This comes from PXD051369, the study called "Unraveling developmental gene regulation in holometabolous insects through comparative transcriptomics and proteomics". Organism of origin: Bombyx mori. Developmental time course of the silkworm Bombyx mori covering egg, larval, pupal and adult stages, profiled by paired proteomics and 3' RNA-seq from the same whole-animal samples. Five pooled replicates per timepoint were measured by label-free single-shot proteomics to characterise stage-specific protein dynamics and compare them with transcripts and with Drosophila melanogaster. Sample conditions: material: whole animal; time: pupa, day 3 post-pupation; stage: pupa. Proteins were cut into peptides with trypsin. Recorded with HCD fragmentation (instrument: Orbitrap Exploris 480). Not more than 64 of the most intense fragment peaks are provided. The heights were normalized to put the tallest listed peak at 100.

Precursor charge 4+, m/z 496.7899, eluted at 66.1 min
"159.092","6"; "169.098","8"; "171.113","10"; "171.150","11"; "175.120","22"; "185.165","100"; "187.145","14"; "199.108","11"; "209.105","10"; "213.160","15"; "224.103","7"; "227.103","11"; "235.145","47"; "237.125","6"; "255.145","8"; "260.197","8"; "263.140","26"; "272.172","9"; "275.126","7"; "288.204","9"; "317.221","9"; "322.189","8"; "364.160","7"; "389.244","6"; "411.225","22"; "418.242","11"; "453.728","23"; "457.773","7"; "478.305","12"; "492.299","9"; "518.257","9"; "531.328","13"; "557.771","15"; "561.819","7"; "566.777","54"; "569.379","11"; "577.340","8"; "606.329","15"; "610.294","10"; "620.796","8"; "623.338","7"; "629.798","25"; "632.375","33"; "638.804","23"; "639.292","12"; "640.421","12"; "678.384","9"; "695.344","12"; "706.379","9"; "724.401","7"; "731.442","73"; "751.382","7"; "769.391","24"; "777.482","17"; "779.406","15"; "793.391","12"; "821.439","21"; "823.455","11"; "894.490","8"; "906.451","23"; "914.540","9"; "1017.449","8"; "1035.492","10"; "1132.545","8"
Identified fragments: 175.120 (y1), 272.172 (y2), 569.379 (y5), 640.421 (y6), 777.482 (y7), 389.244 (y7++), 914.540 (y8), 457.773 (y8++), 561.819 (y10++), 577.340 (b6), 678.384 (b7), 255.145 (y2-NH3)
Rank 1: AALHALTALAHHHAALLPR
Estimated confidence: 90%
Monoisotopic mass: 1983.1279 Da
Precursor error: +1.3 ppm
Matched intensity: 12%
Bonds covered: 9 of 18
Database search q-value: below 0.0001
Organism: Bombyx mori
Observed mass: 1983.130 Da
Order taken from the database: A1-L6, A8-L9, A10-H11, A15-L17